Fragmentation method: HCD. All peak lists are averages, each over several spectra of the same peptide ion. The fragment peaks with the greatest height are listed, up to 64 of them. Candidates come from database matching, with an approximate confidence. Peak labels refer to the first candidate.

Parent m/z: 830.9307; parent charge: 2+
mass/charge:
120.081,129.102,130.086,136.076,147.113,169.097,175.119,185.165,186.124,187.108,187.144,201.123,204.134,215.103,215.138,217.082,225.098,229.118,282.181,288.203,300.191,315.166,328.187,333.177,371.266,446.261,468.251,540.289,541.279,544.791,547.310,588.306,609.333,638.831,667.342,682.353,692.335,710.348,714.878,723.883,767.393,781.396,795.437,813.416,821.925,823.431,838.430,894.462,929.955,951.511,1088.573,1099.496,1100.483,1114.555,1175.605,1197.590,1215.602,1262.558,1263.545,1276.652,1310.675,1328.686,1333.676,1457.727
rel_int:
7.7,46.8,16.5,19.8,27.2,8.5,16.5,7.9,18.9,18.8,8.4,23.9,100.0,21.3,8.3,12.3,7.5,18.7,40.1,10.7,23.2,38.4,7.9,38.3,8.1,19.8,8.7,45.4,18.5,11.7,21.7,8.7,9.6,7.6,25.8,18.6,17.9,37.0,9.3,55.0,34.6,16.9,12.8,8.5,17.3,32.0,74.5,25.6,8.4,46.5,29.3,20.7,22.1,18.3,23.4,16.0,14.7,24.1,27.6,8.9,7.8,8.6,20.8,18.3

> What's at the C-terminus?
K, lysine.

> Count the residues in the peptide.
Residues: 16.

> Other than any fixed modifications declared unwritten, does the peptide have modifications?
The answer is no.

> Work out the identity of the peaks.
| m/z | ion |
|---|---|
| 147.11 | y1 +K |
| 204.13 | y2 +G |
| 333.18 | y3 +E |
| 446.26 | y4 +L |
| 547.31 | y5 +T |
| 767.39 | y7 +GY |
| 838.43 | y8 +A |
| 1088.57 | y10 +HI |
| 544.79 | y10^2 |
| 1175.61 | y11 +S |
| 588.31 | y11^2 |
| 1276.65 | y12 +T |
| 638.83 | y12^2 |
| 1333.68 | y13 +G |
| 667.34 | y13^2 |
| 723.88 | y14^2 +I |
| 781.40 | y15^2 +D |
| 215.10 | b2 +VD |
| 328.19 | b3 +I |
| 710.35 | b7 |
| 823.43 | b8 +I |
| 894.46 | b9 +A |
| 1114.56 | b11 +GY |
| 1215.60 | b12 +T |
| 1328.69 | b13 +L |
| 1457.73 | b14 +E |
| 129.10 | y1-H2O |
| 130.09 | y1-NH3 |
| 186.12 | y2-H2O |
| 315.17 | y3-H2O |
| 714.88 | y14-H2O^2 |
| 692.34 | b7-H2O |
| 1197.59 | b12-H2O |
| 1310.68 | b13-H2O |
| 187.11 | a2 |
| 300.19 | a3 |
| 682.35 | a7 |
| 795.44 | a8 |
| 821.93 | prec-H2O^2 |
| 187.14 | int TL-CO |
| 201.12 | int DI-CO |
| 215.14 | int TL |
| 225.10 | int SH |
| 229.12 | int DI |
| 136.08 | immonium Y |

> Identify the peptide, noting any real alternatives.
- VDIGTSHIAGYTLEGK: very high, 99%

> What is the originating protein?
Erythronate-4-phosphate dehydrogenase (pdxB, P05459), residues 248 to 263.

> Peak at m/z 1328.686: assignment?
The ion observed at m/z 1328.686 is b13. It represents the first 13 residues (VDIGTSHIAGYTL), charge 1+.